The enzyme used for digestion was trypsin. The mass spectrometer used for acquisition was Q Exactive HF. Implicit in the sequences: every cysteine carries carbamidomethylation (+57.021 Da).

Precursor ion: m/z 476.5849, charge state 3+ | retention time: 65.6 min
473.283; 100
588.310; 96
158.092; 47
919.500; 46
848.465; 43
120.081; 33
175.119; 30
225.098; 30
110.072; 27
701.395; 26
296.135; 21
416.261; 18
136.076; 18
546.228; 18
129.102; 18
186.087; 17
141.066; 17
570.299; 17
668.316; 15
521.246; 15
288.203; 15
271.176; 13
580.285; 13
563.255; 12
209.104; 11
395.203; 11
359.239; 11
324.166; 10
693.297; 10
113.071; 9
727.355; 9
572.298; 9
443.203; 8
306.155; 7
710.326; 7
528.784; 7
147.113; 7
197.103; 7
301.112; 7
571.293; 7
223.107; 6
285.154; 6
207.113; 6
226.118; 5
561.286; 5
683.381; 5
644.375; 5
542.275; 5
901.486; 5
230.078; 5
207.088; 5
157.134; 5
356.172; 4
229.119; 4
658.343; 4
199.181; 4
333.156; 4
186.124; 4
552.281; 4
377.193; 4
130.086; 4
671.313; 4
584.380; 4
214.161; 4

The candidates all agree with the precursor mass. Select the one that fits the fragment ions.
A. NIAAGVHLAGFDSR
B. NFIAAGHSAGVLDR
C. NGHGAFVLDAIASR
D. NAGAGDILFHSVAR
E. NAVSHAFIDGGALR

E; NAVSHAFIDGGALR.

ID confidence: 0.99
Fragment ions:
473.283 → y5
588.310 → y6
158.092 → a2
919.500 → y9
848.465 → y8
120.081 → imm F
175.119 → y1
225.098 → internal SH
110.072 → imm H
701.395 → y7
296.135 → internal SHA
416.261 → y4
186.087 → b2
570.299 → y6-18
288.203 → y2
271.176 → y2-17
580.285 → b6
563.255 → b6-17
209.104 → internal HA
395.203 → internal AVSH
359.239 → y3
324.166 → internal VSH
727.355 → b7
572.298 → y11^2
443.203 → internal SHAF
306.155 → internal VSH-18
710.326 → b7-17
528.784 → y10^2
197.103 → internal SH-28
301.112 → internal DGGA
285.154 → b3
683.381 → y7-18
901.486 → y9-18
230.078 → internal DGG
207.088 → internal SH-18
356.172 → internal HAF
229.119 → internal ID